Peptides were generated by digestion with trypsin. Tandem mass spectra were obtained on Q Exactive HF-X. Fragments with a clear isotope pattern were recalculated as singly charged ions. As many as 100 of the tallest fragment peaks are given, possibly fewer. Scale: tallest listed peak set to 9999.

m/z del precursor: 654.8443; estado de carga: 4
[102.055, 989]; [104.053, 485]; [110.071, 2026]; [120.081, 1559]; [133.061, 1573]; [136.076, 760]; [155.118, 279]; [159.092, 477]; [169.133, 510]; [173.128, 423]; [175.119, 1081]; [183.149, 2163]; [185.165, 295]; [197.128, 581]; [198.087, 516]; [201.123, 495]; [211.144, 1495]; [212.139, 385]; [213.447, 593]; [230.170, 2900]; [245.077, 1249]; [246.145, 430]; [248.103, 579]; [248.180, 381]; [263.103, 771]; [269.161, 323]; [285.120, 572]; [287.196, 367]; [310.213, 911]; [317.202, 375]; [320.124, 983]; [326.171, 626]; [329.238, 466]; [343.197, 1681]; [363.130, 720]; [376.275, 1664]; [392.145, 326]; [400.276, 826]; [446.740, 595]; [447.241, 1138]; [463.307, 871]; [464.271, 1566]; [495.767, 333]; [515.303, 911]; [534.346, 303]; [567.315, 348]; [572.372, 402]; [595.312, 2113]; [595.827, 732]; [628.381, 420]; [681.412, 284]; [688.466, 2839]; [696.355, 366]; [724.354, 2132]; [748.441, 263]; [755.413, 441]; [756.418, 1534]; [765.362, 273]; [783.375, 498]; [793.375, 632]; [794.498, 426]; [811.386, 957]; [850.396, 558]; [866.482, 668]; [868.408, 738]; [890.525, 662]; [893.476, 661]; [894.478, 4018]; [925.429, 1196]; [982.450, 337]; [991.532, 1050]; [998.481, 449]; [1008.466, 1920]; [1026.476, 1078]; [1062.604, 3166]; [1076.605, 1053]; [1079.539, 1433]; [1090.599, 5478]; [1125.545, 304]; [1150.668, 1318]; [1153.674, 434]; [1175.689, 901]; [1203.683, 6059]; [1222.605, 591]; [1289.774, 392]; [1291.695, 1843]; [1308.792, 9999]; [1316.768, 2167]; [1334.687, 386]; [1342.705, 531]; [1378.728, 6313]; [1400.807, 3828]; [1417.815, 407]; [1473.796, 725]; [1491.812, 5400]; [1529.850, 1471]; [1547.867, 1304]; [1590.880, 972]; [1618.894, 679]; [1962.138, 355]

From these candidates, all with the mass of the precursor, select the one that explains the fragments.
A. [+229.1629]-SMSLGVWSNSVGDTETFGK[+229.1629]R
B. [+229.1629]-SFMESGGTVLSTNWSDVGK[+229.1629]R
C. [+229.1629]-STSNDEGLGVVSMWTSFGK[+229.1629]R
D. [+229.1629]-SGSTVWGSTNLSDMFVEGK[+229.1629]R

The answer is B. Counting the matched b and y ions gives 2 for A, 18 for B, 2 for C and 2 for D.

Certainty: very high, 99%
Peak annotations: 175.119 y1, 688.466 y4, 890.525 y6, 1076.605 y7, 595.827 y8^2, 1291.695 y9, 1378.728 y10, 1491.812 y11, 1590.880 y12, 317.202 b1, 464.271 b2, 595.312 b3, 724.354 b4, 811.386 b5, 868.408 b6, 925.429 b7, 1026.476 b8, 1125.545 b9, 572.372 y3-17, 1473.796 y11-18, 894.478 y15-18^2, 793.375 b5-18, 850.396 b6-18, 1008.466 b8-18, 567.315 a3, 696.355 a4, 998.481 a8, 102.055 Imm-E, 104.053 Imm-M, 120.081 Imm-F, 159.092 Imm-W, 230.170 intact tag